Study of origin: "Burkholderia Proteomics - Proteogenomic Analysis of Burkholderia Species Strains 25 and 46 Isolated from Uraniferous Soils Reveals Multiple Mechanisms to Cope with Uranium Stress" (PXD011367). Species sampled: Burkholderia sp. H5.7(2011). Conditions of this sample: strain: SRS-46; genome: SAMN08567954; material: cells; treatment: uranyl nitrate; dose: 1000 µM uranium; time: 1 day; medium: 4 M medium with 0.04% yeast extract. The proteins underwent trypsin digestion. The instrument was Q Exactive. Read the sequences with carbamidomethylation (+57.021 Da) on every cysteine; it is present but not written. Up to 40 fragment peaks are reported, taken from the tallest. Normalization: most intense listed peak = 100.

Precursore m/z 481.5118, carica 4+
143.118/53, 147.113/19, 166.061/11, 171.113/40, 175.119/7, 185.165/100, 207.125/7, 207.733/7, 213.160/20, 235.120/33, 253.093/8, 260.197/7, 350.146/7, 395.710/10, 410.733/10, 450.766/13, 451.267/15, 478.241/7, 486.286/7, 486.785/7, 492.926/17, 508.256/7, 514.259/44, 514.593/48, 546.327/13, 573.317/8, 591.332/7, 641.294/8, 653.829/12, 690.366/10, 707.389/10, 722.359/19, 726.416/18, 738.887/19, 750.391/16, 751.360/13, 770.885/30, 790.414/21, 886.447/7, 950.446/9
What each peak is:
147.113 y1 +K
260.197 y2 +L
546.327 y5 +TAN
790.414 y7 +PM[+15.9949]
395.710 y7^2+
950.446 y8 +C
653.829 y11^2+ +D[+14.0157]KV
722.359 y12^2+ +H
770.885 y13^2+ +P
514.259 y13^3+
213.160 b2 +LV
726.416 y7-CH4SO
886.447 y8-CH4SO
738.887 y13-CH4SO^2+
185.165 a2
143.118 internal VA-CO
171.113 internal VA
207.125 internal PH-CO
235.120 internal PH
751.360 internal PHD[+14.0157]KVC
514.593 y13^3+ isotope
Best candidate: LVAVPHD[+14.0157]KVCPM[+15.9949]TANLK, 70% / LVAVPHDK[+14.0157]VCPM[+15.9949]TANLK, 20%
Precursor neutral mass: 1922.018 Da